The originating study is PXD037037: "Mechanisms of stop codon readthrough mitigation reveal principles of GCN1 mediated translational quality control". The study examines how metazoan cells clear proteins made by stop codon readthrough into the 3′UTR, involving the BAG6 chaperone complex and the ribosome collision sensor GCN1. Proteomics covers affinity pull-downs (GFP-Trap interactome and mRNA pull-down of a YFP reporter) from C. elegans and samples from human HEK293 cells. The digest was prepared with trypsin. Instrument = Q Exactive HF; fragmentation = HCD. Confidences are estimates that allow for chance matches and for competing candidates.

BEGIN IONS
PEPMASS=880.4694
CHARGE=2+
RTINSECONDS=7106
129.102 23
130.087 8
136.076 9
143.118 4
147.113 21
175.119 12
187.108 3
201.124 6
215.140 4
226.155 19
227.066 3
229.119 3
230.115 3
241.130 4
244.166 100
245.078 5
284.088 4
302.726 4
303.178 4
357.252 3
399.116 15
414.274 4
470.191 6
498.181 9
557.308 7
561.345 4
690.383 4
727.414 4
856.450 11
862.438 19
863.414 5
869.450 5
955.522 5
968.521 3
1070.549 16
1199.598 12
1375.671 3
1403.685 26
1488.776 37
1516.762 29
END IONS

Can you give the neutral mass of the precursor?
1758.924 Da, calculated as (m/z − 1.00728) × 2.

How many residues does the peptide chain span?
Its length is 16 residues.

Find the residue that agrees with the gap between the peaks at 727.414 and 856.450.
The difference is 129.036, which corresponds to glutamate (E), residue mass 129.043.

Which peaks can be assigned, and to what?
129.102 -> y1-H2O; 130.087 -> y1-NH3; 147.113 -> y1; 201.124 -> internal EV-CO; 226.155 -> y2-H2O; 227.066 -> internal DE-H2O; 229.119 -> internal EV; 241.130 -> b2-NH3; 244.166 -> y2; 245.078 -> internal DE; 357.252 -> y3; 414.274 -> y4; 557.308 -> b5; 561.345 -> y5; 690.383 -> y6; 727.414 -> b7; 856.450 -> b8; 955.522 -> b9; 1070.549 -> b10; 1199.598 -> b11; 1403.685 -> b13; 1488.776 -> a14; 1516.762 -> b14

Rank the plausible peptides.
TRVAEGLEVDEFGLPK, probability 0.99

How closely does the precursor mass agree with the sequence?
Against the calculated m/z of 880.4649, the error is +5.1 ppm.

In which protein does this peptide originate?
Charged multivesicular body protein 5 (vps-60, O16458, Caenorhabditis elegans), residues 199 to 214.

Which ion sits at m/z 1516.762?
m/z 1516.762: b14, the first 14 residues (TRVAEGLEVDEFGL), charge 1+.

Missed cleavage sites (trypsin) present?
1 altogether: after R2.